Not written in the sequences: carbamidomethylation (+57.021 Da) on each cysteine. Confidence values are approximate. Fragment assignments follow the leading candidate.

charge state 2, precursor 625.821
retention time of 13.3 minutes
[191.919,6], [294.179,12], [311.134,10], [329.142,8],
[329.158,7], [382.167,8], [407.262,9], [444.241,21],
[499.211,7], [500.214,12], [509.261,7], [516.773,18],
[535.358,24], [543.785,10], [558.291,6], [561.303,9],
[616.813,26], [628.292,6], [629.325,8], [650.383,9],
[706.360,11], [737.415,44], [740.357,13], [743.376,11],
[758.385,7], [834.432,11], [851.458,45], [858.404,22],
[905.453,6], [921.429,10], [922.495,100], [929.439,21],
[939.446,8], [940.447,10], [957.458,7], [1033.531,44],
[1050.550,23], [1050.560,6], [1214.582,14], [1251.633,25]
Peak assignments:
294.179	y2 +FK
407.262	y3 +L
535.358	y4 +K
650.383	y5 +D
737.415	y6 +S
851.458	y7 +N
922.495	y8 +A
1050.560	y9 +Q
561.303	y10++ +A
329.142	b3 +EAQ
957.458	b9
834.432	y7-NH3
1033.531	y9-NH3
516.773	y9-H2O++
311.134	b3-H2O
382.167	b4-H2O
939.446	b9-H2O
616.813	precursor-H2O++
444.241	SDKL internal
940.447	b9-H2O iso1
Assignment: EAQANSDKLFK 0.99
Modifications: none
Explained intensity: 65%
Cleavages seen: 9 of 10
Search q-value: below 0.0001
Measured neutral mass: 1249.627 Da
Order taken from the database: F10-K11

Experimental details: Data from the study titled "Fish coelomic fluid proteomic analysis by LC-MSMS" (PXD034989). Proteolysis was carried out with trypsin. Data acquired on timsTOF Pro.